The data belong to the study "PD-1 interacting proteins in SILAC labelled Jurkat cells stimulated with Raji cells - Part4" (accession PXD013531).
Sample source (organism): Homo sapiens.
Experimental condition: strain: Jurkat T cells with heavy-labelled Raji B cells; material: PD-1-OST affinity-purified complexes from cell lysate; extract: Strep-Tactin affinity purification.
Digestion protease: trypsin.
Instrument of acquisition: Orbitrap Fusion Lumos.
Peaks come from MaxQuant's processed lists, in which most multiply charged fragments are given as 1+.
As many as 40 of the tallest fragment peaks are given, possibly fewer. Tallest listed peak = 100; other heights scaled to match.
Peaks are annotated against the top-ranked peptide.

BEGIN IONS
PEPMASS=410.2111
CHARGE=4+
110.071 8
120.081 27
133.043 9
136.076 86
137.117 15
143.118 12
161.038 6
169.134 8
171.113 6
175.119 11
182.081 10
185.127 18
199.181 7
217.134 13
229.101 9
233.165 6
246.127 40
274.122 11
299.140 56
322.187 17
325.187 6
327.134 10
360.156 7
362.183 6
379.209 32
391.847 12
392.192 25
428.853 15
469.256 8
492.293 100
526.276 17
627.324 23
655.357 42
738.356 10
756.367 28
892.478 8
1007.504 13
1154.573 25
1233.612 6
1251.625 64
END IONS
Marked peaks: 185.127: y1 | 322.187: y2 | 469.256: y3 | 526.276: y4 | 627.324: y5 | 756.367: y6 | 892.478: y7 | 1007.504: y8 | 1154.573: y9 | 1251.625: y10 | 274.122: b2 | 738.356: y6-H2O | 1233.612: y10-H2O | 133.043: a1 | 246.127: a2 | 360.156: internal PFD | 110.071: imm. H | 120.081: imm. F
Best hit: C[Carbamidomethyl]ILPFDK[Label:13C(6)15N(2)]ETGFHR[Label:13C(6)15N(4)], probability 99%
PTMs: carbamidomethylation on C1, a heavy SILAC label on K7 and a heavy SILAC label on R13
Precursor mass error: +0.1 ppm
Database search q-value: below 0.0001
Protein: SRA stem-loop-interacting RNA-binding protein, mitochondrial (SLIRP, Q9GZT3)
Position in protein: 48-60
Measured neutral mass: 1636.815 Da
Residues the ladder does not order: C1-I2